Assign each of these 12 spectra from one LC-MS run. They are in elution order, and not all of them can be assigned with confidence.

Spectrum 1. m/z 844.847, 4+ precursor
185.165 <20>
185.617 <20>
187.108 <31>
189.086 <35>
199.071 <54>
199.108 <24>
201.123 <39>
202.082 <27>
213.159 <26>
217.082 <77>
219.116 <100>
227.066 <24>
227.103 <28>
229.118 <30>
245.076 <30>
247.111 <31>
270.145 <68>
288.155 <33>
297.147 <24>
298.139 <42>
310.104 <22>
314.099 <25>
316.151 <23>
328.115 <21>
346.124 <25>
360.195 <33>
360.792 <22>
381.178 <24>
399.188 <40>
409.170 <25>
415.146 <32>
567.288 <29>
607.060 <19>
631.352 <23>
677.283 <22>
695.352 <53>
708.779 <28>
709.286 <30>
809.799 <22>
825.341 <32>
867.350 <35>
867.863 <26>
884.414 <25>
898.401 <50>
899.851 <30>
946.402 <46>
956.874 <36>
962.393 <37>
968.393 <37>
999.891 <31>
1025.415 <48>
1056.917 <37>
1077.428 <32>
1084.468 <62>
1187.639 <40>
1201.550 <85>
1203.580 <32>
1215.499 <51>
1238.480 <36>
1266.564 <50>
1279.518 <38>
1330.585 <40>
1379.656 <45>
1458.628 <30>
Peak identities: b(3)-H2O+ = 270.15, y(10)-CH4SO+ = 1084.47, y(11)-CH4SO+ = 1215.50, y(8)-CH4SO+ = 898.40, y(11)+ = 1279.52, y(18)++ = 1056.92, y(8)+ = 962.39, b(3)+ = 288.16, y(9)+ = 1077.43, y(7)+ = 825.34, y(17)++ = 999.89, y(12)++ isotope = 709.29, y(12)++ = 708.78
Candidate: SSLSEESVEDSINSNYSMHMADHGTETM[Oxidation]DR with an M+1 precursor [90%]
Order not shown by the fragments: S1-L3, S4-I12, S14-M18, M20-A21, G24-R30

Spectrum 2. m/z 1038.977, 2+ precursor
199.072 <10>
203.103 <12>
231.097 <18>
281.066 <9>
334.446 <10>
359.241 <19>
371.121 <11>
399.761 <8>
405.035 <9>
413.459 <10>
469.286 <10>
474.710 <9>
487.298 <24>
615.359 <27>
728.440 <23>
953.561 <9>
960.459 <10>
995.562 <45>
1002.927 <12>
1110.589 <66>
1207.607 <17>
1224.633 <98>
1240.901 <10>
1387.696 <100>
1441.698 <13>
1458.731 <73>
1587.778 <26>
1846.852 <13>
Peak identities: y(12)+ = 1387.70, y(11)+ = 1224.63, y(13)+ = 1458.73, y(10)+ = 1110.59, y(9)+ = 995.56, y(5)+ = 615.36, y(14)+ = 1587.78, y(4)+ = 487.30, y(6)+ = 728.44, y(3)+ = 359.24, b(2)+ = 231.10, y(11)-NH3+ = 1207.61, y(13)-NH3+ = 1441.70, y(17)+ = 1846.85, a(2)+ = 203.10, y(4)-H2O+ = 469.29
Candidate: TEDGSEAYNDN[Ammonia-loss]GILQQAIR [70%]

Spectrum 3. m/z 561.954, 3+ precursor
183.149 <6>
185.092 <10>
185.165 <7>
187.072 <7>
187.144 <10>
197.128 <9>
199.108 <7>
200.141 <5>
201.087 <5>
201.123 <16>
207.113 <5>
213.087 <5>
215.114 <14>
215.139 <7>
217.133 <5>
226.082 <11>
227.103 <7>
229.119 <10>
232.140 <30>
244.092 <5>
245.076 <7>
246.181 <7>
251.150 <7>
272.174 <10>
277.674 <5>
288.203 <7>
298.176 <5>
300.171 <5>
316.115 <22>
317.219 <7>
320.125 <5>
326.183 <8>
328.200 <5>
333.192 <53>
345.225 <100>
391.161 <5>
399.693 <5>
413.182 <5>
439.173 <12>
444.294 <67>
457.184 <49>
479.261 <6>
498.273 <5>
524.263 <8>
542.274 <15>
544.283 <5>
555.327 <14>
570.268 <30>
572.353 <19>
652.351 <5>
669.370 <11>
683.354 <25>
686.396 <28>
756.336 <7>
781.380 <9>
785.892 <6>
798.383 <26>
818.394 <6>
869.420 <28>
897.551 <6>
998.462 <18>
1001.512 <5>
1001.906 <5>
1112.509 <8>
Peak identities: y(3)+ = 345.23, y(4)+ = 444.29, b(3)+ = 457.18, y(2)+ = 232.14, b(4)+ = 570.27, y(6)+ = 686.40, b(7)+ = 869.42, b(6)+ = 798.38, b(5)+ = 683.35, internal DAE = 316.12, y(5)+ = 572.35, b(8)+ = 998.46, internal ID-CO = 201.12, a(4)+ = 542.27, y(2)-NH3+ = 215.11, y(5)-NH3+ = 555.33, b(3)-H2O+ = 439.17, internal EN-H2O = 226.08, y(6)-NH3+ = 669.37, internal ID = 229.12, b(9)+ = 1112.51, internal HI = 251.15, internal DA = 187.07, internal HIID = 479.26, b(6)++ = 399.69, internal AE = 201.09, y(3)-NH3+ = 328.20, b(2)+ = 320.13, internal EN = 244.09, y(9)+ = 1001.51
Candidate: TW[Dioxidation]HIIDAENQVLGR [85%]
Order not shown by the fragments: T1-W2, G13-R14

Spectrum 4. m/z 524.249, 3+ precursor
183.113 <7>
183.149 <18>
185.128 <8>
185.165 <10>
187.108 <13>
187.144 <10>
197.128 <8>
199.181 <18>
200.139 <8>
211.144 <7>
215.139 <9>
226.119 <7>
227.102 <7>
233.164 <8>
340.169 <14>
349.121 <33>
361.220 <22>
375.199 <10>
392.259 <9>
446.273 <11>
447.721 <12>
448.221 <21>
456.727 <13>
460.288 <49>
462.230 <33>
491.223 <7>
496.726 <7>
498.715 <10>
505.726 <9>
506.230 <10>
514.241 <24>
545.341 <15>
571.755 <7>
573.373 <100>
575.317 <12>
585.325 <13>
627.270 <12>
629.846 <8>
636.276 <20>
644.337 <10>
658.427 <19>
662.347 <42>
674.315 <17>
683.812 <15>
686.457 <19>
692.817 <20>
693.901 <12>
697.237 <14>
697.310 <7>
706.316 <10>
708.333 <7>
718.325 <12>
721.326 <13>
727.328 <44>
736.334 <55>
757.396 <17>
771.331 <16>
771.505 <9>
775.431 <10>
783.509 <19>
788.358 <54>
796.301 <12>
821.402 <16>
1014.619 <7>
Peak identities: y(13)++ = 736.33, y(13)-H2O++ = 727.33, y(6)+ = 662.35, y(4)+ = 462.23, y(9)++ = 514.24, y(11)++ = 636.28, y(12)++ = 692.82, y(12)-H2O++ = 683.81, b(6)+ = 697.24, b(2)+ = 187.11, y(5)+ = 575.32, b(7)+ = 796.30, y(11)-H2O++ = 627.27, y(3)+ = 375.20, y(6)-H2O+ = 644.34, y(7)+ = 775.43, y(9)-NH3++ isotope = 506.23, y(9)-NH3++ = 505.73, y(10)++ = 571.76, y(13)+++ = 491.22
Candidate: VSIEDDVISISAER with a calcium ion in place of two protons (+37.947 Da) (unlocalised) [90%]

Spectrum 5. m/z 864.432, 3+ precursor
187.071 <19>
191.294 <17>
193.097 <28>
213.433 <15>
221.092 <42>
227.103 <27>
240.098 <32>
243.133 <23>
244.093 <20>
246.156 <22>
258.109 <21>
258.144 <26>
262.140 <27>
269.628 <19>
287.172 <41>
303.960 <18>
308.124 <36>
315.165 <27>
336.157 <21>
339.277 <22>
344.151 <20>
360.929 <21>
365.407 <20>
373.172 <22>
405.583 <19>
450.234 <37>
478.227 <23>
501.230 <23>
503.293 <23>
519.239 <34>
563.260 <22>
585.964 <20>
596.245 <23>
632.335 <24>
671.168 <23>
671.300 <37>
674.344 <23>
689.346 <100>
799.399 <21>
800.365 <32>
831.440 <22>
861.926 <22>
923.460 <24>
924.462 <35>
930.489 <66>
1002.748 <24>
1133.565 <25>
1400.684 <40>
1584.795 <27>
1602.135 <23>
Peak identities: y(6)+ = 689.35, y(8)+ = 930.49, b(2)+ = 221.09, b(14)+ = 1400.68, a(5)+ = 450.23, b(3)+ = 308.12, y(4)+ = 519.24, internal EQ-H2O = 240.10, a(2)+ = 193.10, internal GSGI = 315.17, y(2)+ = 262.14, y(15)-CH4SO+ = 1584.80, internal SGI = 258.14, y(21)-NH3++ = 1133.57, y(4)-H2O+ = 501.23, b(5)+ = 478.23, b(7)-H2O+ = 674.34, internal IE = 243.13, y(3)-NH3+ = 373.17, y(7)-H2O+ = 799.40, internal EQ = 258.11, internal QD = 244.09
Candidate: YGSGIITLHGQTGDIM[Oxidation]LQGIEQDK with an M+1 precursor [90%]
Order not shown by the fragments: Y1-G2, G4-I5, I6-D14, I15-M16, L17-Q18, G19-I20, E21-Q22, D23-K24

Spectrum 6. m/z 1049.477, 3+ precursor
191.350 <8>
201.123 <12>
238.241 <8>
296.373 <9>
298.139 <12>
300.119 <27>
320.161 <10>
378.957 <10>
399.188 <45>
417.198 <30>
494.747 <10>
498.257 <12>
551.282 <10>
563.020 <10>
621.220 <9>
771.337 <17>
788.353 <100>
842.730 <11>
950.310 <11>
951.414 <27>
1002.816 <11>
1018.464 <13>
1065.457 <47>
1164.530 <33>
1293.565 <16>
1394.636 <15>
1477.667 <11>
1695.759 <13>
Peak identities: y(7)+ = 788.35, y(9)+ = 1065.46, b(4)-H2O+ = 399.19, y(10)+ = 1164.53, b(4)+ = 417.20, y(8)+ = 951.41, y(11)+ = 1293.57, b(2)+ = 201.12, b(5)-H2O+ = 498.26, b(3)-H2O+ = 298.14, internal TAF = 320.16
Candidate: VTDTVPVAGM[Oxidation]ENTAFAMTEVNYPSGENER with an M+1 precursor [60%]; or VTDTVPVAGMENTAFAM[Oxidation]TEVNYPSGENER with an M+1 precursor [30%]
The site of the modification is ambiguous.

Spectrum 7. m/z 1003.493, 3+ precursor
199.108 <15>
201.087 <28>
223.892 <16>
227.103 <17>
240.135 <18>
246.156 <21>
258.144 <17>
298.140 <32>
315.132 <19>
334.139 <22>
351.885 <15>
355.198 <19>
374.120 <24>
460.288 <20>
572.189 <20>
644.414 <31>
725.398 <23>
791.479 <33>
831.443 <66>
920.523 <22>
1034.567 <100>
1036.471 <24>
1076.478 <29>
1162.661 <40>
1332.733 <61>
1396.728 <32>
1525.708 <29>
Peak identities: y(9)+ = 1034.57, y(12)-CH4SO+ = 1332.73, y(10)+ = 1162.66, y(7)+ = 791.48, y(12)+ = 1396.73, b(3)+ = 298.14, y(6)+ = 644.41, internal DEE = 374.12, y(8)+ = 920.52, y(2)+ = 246.16, y(4)+ = 460.29, internal PEK = 355.20, internal EK-H2O = 240.14, internal PE = 227.10, internal EK = 258.14, internal PE-CO = 199.11
Candidate: APEKLEDQDVDEEISM[Oxidation]KNEFLATIAR with an M+1 precursor [90%]
Order not shown by the fragments: A1-E3, K4-I14, S15-M16, L21-A22, T23-I24, A25-R26

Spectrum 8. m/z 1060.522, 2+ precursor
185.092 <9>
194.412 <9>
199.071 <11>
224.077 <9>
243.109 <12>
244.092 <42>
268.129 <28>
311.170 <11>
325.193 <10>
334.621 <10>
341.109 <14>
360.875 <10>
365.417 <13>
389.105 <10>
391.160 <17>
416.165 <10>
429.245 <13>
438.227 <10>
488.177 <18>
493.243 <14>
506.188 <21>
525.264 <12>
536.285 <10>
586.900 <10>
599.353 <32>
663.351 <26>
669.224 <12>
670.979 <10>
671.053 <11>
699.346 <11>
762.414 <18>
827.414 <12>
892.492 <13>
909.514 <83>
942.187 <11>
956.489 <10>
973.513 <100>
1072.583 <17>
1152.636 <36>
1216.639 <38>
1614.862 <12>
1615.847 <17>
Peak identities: y(9)+ = 973.51, y(9)-CH4SO+ = 909.51, b(3)+ = 244.09, y(12)+ = 1216.64, y(12)-CH4SO+ = 1152.64, y(6)-CH4SO+ = 599.35, y(6)+ = 663.35, b(5)+ = 506.19, y(7)+ = 762.41, b(5)-H2O+ = 488.18, b(4)+ = 391.16, y(10)+ = 1072.58, y(4)+ = 493.24, y(4)-CH4SO+ = 429.25, y(16)+ = 1614.86, internal VPN = 311.17, y(9)-NH3+ = 956.49, internal PS = 185.09
Candidate: N[Deamidated]GAFDPSTIGSVPNVGLM[Oxidation]AQK [85%]
Order not shown by the fragments: N1-A3, P6-I9, G10-S11, P13-N14, G16-L17, M18-K21

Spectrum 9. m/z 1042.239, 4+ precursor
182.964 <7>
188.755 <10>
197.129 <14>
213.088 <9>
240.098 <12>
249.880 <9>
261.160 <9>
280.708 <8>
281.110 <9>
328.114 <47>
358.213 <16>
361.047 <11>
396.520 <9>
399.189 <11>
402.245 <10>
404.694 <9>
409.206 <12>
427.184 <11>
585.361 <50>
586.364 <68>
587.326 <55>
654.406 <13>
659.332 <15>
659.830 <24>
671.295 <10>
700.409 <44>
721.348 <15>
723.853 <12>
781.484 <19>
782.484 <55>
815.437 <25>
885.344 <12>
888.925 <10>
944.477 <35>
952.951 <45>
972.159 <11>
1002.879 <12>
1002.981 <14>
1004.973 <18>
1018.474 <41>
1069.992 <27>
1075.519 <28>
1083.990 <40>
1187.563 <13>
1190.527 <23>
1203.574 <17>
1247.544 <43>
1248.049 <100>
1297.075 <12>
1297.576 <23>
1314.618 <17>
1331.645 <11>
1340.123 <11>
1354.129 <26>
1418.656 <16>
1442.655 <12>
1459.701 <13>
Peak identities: b(21)++ isotope = 1248.05, y(5)+ = 587.33, internal PDD = 328.11, b(16)++ = 952.95, y(6)+ = 700.41, b(21)++ = 1247.54, b(17)++ = 1018.47, b(18)++ = 1083.99, y(8)+ = 944.48, y(9)+ = 1075.52, y(7)+ = 815.44, b(11)++ isotope = 659.83, b(22)++ isotope = 1297.58, y(11)-NH3+ = 1314.62, y(10)+ = 1203.57, b(11)++ = 659.33, y(12)-H2O++ = 721.35, y(12)+ = 1459.70, b(22)++ = 1297.08, b(12)++ = 723.85, y(12)-NH3+ = 1442.66, y(11)+ = 1331.65, internal PDDV = 427.18, y(3)+ = 402.25
Candidate: GRELIAENRYDEISEEMMPDDVLQQQMEDLGQQVR with an M+1 precursor [90%]
Order not shown by the fragments: G1-D11, I13-E16, P19-D21, G31-Q32, Q33-R35

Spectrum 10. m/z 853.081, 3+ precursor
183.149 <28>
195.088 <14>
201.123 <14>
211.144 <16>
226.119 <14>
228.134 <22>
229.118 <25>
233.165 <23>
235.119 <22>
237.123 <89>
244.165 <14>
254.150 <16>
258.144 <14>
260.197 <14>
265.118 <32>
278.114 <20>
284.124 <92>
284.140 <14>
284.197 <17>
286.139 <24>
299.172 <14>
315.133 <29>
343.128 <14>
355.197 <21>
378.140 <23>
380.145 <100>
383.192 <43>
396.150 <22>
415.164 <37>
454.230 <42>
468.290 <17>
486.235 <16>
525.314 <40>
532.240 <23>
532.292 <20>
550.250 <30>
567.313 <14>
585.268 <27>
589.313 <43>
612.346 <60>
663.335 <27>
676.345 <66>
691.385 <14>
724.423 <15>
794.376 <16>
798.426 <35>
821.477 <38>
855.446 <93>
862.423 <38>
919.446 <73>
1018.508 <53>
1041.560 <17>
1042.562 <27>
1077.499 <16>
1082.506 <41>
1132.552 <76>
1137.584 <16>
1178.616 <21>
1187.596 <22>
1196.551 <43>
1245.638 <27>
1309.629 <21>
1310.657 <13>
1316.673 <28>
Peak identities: b(3)+ = 380.15, y(8)-CH4SO+ = 855.45, internal PAD = 284.12, a(2)+ = 237.12, y(10)-CH4SO+ = 1132.55, y(8)+ = 919.45, y(6)+ = 676.35, y(6)-CH4SO+ = 612.35, y(9)-CH4SO+ = 1018.51, y(10)+ = 1196.55, internal PADV = 383.19, y(5)+ = 589.31, internal PADVA = 454.23, y(9)+ = 1082.51, y(5)-CH4SO+ = 525.31, y(7)+ = 862.42, internal MPAD = 415.16, y(7)-CH4SO+ = 798.43, b(2)+ = 265.12, b(5)+ = 550.25, y(12)-CH4SO+ = 1316.67, b(6)+ = 663.34, y(11)-CH4SO+ = 1245.64, internal DIG = 286.14, b(5)-H2O+ = 532.24, y(11)+ = 1309.63, y(4)+ = 532.29, internal IGI = 284.20, y(4)-CH4SO+ = 468.29, b(10)+ = 1077.50, b(7)+ = 794.38, internal AIN = 299.17, internal PADVAI = 567.31
Candidate: TYDIGIMPADVAINYGWSGPM[Oxidation]LR with an M+1 precursor [98%]
Order not shown by the fragments: T1-Y2, I4-G5, P8-D10, V11-A12, P20-R23

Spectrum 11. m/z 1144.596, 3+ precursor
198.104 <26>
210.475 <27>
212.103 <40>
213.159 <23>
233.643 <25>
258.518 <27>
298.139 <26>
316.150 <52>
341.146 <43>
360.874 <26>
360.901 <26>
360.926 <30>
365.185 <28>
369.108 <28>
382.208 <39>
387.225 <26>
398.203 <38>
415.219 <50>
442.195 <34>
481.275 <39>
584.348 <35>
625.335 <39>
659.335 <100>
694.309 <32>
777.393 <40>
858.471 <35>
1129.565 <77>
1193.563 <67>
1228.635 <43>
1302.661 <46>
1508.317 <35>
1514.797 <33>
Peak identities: y(10)-CH4SO+ = 1129.57, y(10)+ = 1193.56, b(12)+ = 1302.66, y(11)-CH4SO+ = 1228.64, y(6)+ = 777.39, y(5)-CH4SO+ = 584.35, b(14)+ = 1514.80
Candidate: DAIKPSGLEYLDVLPSNVNLVGMEVELVNM[Oxidation]R with an M+1 precursor [55%]

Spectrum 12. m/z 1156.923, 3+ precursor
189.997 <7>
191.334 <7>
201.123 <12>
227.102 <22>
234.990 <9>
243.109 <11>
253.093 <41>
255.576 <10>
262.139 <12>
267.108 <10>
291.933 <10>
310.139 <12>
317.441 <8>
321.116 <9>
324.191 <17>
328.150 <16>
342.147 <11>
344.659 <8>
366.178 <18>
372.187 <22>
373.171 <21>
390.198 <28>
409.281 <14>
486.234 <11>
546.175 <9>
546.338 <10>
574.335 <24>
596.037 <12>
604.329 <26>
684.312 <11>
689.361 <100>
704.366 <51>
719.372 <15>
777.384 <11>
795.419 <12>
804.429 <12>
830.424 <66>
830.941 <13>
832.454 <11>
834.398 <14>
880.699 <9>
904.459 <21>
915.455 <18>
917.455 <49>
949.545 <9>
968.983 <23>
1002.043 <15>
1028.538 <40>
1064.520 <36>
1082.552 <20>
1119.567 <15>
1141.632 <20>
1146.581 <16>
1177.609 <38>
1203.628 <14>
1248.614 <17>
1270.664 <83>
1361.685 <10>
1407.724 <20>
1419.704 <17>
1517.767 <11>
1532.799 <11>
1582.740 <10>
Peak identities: b(6)+ = 689.36, b(11)+ = 1270.66, y(7)+ = 830.42, b(12)++ = 704.37, y(8)+ = 917.46, internal HD = 253.09, b(9)+ = 1028.54, y(10)+ = 1177.61, y(9)+ = 1064.52, y(3)+ = 390.20, y(5)+ = 604.33, b(5)+ = 574.34, b(17)++ = 968.98, y(3)-H2O+ = 372.19, internal PE = 227.10, y(3)-NH3+ = 373.17, b(16)++ = 904.46, b(19)++ = 1082.55, b(12)+ = 1407.72, b(10)+ = 1141.63, internal IHD = 366.18, b(8)+ = 915.46, y(12)+ = 1419.70, b(3)+ = 324.19, b(20)++ = 1146.58, internal PET = 328.15, internal PEILEH = 719.37, b(15)-H2O++ = 830.94, b(14)++ = 804.43, internal PET-H2O = 310.14, b(14)-H2O++ = 795.42, internal IS = 201.12, y(2)+ = 262.14, internal NQ = 243.11, y(13)+ = 1532.80, a(5)+ = 546.34, internal EH = 267.11
Candidate: [Glu->pyro-Glu]-ELVIHDPEILEHISAEEINQLFSPETIQDK [70%]

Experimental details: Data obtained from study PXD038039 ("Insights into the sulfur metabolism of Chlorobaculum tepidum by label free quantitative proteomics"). Sample origin: Chlorobaculum tepidum TLS. The sample: material: whole cell lysate; time: 20 hours post incubation. The protein sample was treated with trypsin for digestion. How were the ions fragmented? By HCD.